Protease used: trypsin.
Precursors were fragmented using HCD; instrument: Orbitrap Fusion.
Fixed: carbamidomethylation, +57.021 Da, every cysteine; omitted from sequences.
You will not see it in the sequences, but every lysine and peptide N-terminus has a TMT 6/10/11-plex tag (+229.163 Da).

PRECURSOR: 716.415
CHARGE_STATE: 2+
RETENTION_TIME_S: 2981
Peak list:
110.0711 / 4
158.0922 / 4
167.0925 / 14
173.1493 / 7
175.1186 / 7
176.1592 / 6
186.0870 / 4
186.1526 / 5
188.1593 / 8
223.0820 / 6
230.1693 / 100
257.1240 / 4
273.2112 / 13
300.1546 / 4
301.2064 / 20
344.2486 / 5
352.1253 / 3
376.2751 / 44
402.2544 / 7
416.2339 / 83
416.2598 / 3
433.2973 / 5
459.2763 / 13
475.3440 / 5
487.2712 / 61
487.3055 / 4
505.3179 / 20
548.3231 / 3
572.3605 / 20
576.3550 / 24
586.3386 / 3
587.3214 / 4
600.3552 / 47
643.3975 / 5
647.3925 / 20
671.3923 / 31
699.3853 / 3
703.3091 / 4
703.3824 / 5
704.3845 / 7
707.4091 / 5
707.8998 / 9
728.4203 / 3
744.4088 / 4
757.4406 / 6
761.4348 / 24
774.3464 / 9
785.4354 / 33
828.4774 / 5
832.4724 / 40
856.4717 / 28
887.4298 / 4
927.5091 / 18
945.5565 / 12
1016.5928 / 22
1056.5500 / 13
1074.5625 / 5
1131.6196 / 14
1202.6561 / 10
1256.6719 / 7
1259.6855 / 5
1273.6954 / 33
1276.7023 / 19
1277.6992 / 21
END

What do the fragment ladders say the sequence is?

The neutral mass of the precursor (m/z 716.415, 2+) is 1430.815 Da.

From a start of water plus a proton (19.018), the y ions read from the C-terminal end:
y1 376.2751: +357.2573 = K(+229.16)
y2 505.3179: +129.0428 = E
y3 576.3550: +71.0371 = A
y4 647.3925: +71.0375 = A
y5 761.4348: +114.0423 = N
y6 832.4724: +71.0376 = A
y7 945.5565: +113.0841 = L/I
y8 1016.5928: +71.0363 = A
y9 1131.6196: +115.0268 = maybe D
From: last y ion; to: whole peptide (MH+); difference: 300.20 = A with the terminal +229.16

Reading the b ions from the N-terminus, with a proton (1.007) as the start:
b1 301.2064: +300.1991 = A with the terminal +229.16
b2 416.2339: +115.0275 = maybe D
b3 487.2712: +71.0373 = A
b4 600.3552: +113.0840 = L/I
b5 671.3923: +71.0371 = A
b6 785.4354: +114.0431 = N
b7 856.4717: +71.0363 = A
b8 927.5091: +71.0374 = A
b9 1056.5500: +129.0409 = E
Remaining mass between the last b ion and MH+ - H2O: 357.26 = K(+229.16)

Sequence with mass gaps: A(115.0275 Da)ALANAAEK. Any L could be I.

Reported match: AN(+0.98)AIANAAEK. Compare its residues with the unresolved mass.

115.0275 Da is N(+0.98), whose residues add up to 115.027.
Its calculated mass is 1430.813 Da, and the precursor gives 1430.815.

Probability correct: 99%
Fragment matches: 376.2751 = y1; 505.3179 = y2; 576.3550 = y3; 647.3925 = y4; 761.4348 = y5; 832.4724 = y6; 945.5565 = y7; 1016.5928 = y8; 1131.6196 = y9; 301.2064 = b1; 416.2339 = b2; 487.2712 = b3; 600.3552 = b4; 671.3923 = b5; 785.4354 = b6; 856.4717 = b7; 927.5091 = b8; 1056.5500 = b9; 487.3055 = y2-H2O; 744.4088 = y5-NH3; 273.2112 = a1; 459.2763 = a3; 572.3605 = a4; 643.3975 = a5; 757.4406 = a6; 828.4774 = a7; 707.4091 = precursor-H2O++; 707.8998 = precursor-NH3++; 158.0922 = internal-AN-CO; 186.0870 = internal-AN; 257.1240 = internal-ANA; 300.1546 = internal-N(+0.98)AI; 230.1693 = tag ion